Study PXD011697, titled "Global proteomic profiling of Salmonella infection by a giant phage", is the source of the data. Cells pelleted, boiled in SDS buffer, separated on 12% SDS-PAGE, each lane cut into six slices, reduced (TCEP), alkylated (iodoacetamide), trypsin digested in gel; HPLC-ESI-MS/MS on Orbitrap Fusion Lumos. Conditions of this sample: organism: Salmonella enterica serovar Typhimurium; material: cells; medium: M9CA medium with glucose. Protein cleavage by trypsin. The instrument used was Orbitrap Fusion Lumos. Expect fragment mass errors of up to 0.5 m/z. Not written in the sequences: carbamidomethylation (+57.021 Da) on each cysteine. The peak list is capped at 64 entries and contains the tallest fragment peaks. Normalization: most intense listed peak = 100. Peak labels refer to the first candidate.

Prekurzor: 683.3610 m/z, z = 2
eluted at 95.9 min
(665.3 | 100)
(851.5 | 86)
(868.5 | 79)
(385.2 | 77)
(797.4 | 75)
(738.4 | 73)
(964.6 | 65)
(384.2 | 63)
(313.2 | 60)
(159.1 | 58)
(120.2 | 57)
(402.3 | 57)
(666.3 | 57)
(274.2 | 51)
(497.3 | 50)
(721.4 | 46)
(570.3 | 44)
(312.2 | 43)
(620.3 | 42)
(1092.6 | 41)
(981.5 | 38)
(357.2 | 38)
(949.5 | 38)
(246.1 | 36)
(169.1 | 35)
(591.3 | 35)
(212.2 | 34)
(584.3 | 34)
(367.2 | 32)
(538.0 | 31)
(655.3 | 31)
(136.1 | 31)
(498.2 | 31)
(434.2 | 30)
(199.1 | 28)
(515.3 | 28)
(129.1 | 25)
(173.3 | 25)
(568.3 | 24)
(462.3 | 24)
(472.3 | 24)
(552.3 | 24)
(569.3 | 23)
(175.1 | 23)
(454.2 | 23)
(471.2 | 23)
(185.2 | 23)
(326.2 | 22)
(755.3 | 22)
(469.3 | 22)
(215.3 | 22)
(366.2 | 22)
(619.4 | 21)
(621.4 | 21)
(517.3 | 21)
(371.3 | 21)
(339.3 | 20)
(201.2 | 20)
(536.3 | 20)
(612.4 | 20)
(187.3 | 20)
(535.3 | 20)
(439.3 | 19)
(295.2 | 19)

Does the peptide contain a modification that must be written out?
None to report.

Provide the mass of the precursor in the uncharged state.
Take the m/z, subtract 1.00728, multiply what remains by 2, and you get 1364.707 Da.

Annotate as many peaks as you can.
- y1 +R, 175.1
- y4 +SLS, 462.3
- y5 +E, 591.3
- y6 +F, 738.4
- y7 +L, 851.5
- y8 +I, 964.6
- y9 +Q, 1092.6
- b2 +SW, 274.2
- b3 +Q, 402.3
- b4 +I, 515.3
- b3-H2O, 384.2
- b3-NH3, 385.2
- b4-H2O, 497.3
- a2, 246.1
- imm F, 120.2
- imm W, 159.1

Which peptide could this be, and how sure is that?
SWQILFESLSR 0.99